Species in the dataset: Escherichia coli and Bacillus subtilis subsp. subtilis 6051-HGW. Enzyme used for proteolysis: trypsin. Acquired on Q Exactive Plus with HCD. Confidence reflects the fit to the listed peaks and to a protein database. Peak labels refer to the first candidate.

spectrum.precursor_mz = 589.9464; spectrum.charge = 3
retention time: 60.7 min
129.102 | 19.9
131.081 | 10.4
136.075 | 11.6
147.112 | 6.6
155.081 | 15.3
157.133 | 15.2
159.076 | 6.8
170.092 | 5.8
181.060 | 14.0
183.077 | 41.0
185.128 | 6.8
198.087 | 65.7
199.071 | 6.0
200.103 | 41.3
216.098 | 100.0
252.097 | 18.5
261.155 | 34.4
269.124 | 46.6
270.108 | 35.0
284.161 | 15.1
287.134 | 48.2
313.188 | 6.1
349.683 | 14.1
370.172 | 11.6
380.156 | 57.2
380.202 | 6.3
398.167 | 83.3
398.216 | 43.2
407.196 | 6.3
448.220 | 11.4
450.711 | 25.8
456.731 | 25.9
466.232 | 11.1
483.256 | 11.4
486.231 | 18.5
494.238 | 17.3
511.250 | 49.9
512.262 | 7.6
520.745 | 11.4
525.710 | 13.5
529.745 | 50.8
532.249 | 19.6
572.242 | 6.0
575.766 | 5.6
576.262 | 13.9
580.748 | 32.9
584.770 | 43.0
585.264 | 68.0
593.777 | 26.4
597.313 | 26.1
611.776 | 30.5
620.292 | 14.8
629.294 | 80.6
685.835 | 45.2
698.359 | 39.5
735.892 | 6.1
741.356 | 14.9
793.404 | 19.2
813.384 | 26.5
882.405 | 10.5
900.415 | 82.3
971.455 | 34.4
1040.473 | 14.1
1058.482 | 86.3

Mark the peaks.
147.112 → y1+
261.155 → y3+
131.081 → y3++
398.216 → y4+
597.313 → y6+
698.359 → y7+
349.683 → y7++
813.384 → y8+
407.196 → y8++
900.415 → y9+
450.711 → y9++
971.455 → y10+
486.231 → y10++
1058.482 → y11+
529.745 → y11++
593.777 → y12++
629.294 → y13++
685.835 → y14++
183.077 → b2+
270.108 → b3+
398.167 → b4+
511.250 → b5+
129.102 → y1-H2O+
380.202 → y4-H2O+
882.405 → y9-H2O+
1040.473 → y11-H2O+
520.745 → y11-H2O++
584.770 → y12-H2O++
585.264 → y12-NH3++
620.292 → y13-H2O++
741.356 → y15-NH3++
252.097 → b3-H2O+
380.156 → b4-H2O+
155.081 → a2+
370.172 → a4+
483.256 → a5+
157.133 → int. LA-CO
159.076 → int. AS
185.128 → int. LA
198.087 → int. SQ-H2O
200.103 → int. AQ
216.098 → int. SQ
269.124 → int. ASQ-H2O
287.134 → int. ASQ
313.188 → int. QLA

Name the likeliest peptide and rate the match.
[Gln->pyro-Glu]-QASQLAQSASDTAQHGGK (prob. 0.99)

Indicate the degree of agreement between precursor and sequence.
The theoretical value, m/z 589.9467, yields a relative error of -0.6 ppm.

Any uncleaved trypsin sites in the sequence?
No site was missed.